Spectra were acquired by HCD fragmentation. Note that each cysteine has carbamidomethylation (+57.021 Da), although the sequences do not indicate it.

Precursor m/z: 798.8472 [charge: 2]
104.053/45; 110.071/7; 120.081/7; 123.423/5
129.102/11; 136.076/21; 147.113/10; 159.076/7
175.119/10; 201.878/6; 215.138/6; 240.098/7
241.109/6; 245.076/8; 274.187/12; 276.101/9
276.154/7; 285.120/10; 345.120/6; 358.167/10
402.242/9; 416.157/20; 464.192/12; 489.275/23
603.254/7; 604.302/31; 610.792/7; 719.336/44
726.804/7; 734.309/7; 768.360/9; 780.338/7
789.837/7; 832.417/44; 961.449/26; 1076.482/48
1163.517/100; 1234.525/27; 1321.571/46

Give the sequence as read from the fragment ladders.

A precursor at m/z 798.8472 with charge 2+ means a neutral mass of 1595.680 Da.

y ladder as read from the C-terminus, with water plus a proton (19.018) as the base:
y1 175.119: +156.101 = R
y2 274.187: +99.068 = V
y3 402.242: +128.055 = Q
y4 489.275: +87.033 = S
y5 604.302: +115.027 = D
y6 719.336: +115.034 = D
y7 832.417: +113.081 = L/I
y8 961.449: +129.032 = E
y9 1076.482: +115.033 = D
y10 1163.517: +87.035 = S
y12 1321.571: +158.054 = possibly A + S, or G + T (order not shown)
Step from the final y ion to the whole peptide (MH+): 275.12 = possibly F + Q, or K + M(+15.99) (order not shown)

These steps get as far as <275.12><158.054>SDELDDSQVR, leaving the gaps open. L is written for L/I.

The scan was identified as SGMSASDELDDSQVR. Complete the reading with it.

The gap of 275.12 is SGM, calculated 275.094.
The gap of 158.054 is SA, calculated 158.069.
Whole peptide: calculated 1595.673 Da, measured 1595.680.

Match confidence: almost certain
Marked peaks: 104.053 immonium M | 159.076 internal-SA | 175.119 y1 | 245.076 internal-DE | 274.187 y2 | 276.101 b3 | 345.120 b4-18 | 402.242 y3 | 416.157 b5-18 | 489.275 y4 | 604.302 y5 | 719.336 y6 | 726.804 y13(2+) | 789.837 parent-18(2+) | 832.417 y7 | 961.449 y8 | 1076.482 y9 | 1163.517 y10 | 1321.571 y12